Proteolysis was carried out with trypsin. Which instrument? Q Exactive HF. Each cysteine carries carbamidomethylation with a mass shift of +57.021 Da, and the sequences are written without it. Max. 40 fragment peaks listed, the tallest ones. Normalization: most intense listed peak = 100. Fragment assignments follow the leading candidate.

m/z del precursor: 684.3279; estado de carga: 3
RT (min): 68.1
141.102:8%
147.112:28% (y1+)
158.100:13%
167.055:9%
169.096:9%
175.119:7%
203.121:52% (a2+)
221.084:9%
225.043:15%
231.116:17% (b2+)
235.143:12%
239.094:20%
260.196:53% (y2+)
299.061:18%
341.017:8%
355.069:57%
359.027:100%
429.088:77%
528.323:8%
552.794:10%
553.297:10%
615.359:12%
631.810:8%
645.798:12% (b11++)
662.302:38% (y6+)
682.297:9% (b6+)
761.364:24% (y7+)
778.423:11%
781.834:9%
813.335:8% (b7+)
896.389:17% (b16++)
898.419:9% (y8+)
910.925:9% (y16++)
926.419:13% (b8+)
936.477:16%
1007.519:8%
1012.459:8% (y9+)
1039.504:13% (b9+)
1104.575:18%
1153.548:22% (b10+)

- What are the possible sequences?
  MVADHQMLLNHVGDDDLK (high, 99%)

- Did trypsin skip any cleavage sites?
  It has none.

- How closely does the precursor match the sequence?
  The theoretical m/z is 684.3277, which gives an error of +0.3 ppm.

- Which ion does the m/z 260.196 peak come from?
  Peak at m/z 260.196, assigned y2+: the last 2 residues (LK), charge 1+.

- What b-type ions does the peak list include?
  b2, b6, b7, b8, b9, b10, b11 and b16.